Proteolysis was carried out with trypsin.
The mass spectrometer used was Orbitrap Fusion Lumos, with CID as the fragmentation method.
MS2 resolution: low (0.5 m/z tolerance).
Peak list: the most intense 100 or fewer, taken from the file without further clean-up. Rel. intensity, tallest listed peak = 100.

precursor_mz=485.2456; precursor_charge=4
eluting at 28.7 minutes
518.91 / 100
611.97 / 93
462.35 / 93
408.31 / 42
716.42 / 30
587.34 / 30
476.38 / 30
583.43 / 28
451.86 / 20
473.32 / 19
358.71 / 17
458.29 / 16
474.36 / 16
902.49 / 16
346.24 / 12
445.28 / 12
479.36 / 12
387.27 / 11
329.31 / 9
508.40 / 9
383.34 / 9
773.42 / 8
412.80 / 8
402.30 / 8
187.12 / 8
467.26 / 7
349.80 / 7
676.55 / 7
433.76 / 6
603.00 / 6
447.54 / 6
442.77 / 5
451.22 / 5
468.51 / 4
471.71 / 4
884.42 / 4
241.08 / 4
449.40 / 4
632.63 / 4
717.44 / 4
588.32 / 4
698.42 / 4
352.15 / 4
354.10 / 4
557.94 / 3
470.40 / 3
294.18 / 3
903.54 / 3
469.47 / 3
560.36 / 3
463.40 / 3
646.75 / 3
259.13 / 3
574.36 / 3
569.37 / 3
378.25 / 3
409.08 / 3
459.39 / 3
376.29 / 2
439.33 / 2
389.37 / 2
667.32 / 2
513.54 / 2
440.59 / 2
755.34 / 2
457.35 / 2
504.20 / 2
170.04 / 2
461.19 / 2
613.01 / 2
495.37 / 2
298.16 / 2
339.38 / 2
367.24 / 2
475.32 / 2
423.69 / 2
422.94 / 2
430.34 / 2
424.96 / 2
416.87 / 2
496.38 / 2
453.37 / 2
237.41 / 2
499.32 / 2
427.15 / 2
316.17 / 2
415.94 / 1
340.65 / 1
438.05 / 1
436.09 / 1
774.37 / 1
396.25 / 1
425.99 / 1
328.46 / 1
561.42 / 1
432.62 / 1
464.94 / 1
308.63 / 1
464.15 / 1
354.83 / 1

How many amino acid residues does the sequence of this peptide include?
14 residues in total.

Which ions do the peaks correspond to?
y7++ (462.35), y8++ (518.91), y8+++ (346.24), y9++ (583.43), y10++ (611.97), y10+++ (408.31), y11++ (676.55), b1 (329.31), b2 (458.29), b3 (587.34), b4 (716.42), b4++ (358.71), b5 (773.42), b5++ (387.27), b6 (902.49), b7++ (508.40), b3-H2O (569.37), b4-H2O (698.42), b6-H2O (884.42), b2 13C (459.39), b3 13C (588.32), b4 13C (717.44), b5 13C (774.37), b6 13C (903.54)

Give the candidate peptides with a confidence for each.
(tmt)-VEEEGEIVM(ox)VHEHR
Match confidence: 99%

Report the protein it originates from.
Rap guanine nucleotide exchange factor 6 (RAPGEF6, Q8TEU7), residues 390 to 403.

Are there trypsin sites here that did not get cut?
There are none.

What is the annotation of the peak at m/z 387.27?
You are looking at b5++ at m/z 387.27, which corresponds to the first 5 residues (VEEEG), charge 2+.

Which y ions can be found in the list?
y7, y8, y9, y10 and y11.